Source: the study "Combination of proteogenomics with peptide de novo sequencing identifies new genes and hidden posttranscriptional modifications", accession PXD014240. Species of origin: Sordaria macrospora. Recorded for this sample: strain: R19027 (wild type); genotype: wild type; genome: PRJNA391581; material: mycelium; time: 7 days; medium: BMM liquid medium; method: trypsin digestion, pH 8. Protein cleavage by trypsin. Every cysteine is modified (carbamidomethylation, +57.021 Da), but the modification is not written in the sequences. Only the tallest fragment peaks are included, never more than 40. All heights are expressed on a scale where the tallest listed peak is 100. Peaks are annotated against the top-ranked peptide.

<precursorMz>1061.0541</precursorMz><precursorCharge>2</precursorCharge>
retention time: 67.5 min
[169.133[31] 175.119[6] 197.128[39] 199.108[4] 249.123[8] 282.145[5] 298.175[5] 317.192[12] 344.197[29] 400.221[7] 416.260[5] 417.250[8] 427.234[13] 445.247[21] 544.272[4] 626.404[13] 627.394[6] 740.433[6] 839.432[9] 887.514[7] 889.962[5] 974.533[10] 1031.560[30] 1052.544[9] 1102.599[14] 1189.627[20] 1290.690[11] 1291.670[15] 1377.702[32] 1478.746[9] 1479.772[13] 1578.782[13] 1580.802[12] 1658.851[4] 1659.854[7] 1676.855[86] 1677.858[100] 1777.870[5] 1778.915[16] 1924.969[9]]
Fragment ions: 1677.858 [y(17)+ iso1] | 1676.855 [y(17)+] | 197.128 [b(2)+] | 1377.702 [y(14)+] | 169.133 [a(2)+] | 1031.560 [y(10)+] | 344.197 [b(3)+] | 445.247 [b(4)+] | 1189.627 [y(12)+] | 1102.599 [y(11)+] | 427.234 [b(4)-H2O+] | 626.404 [y(6)+] | 317.192 [y(3)+] | 1290.690 [y(13)+] | 974.533 [y(9)+] | 1924.969 [y(19)+] | 1052.544 [parent-NH3++] | 1478.746 [y(15)+] | 417.250 [a(4)+] | 249.123 [internal FT] | 887.514 [y(8)+] | 1659.854 [y(17)-NH3+] | 175.119 [y(1)+] | 740.433 [y(7)+] | 416.260 [y(4)+] | 199.108 [internal TP] | 1658.851 [y(17)-H2O+]
Best match: PVFTPTTSTSAGSFNPIVAAR (0.99)
Elemental formula: C95H149N25O30
Calculated mass: 2120.0902 Da
Share of listed intensity explained: 83%
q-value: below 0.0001
Taxon: Sordaria macrospora
Observed mass: 2120.094 Da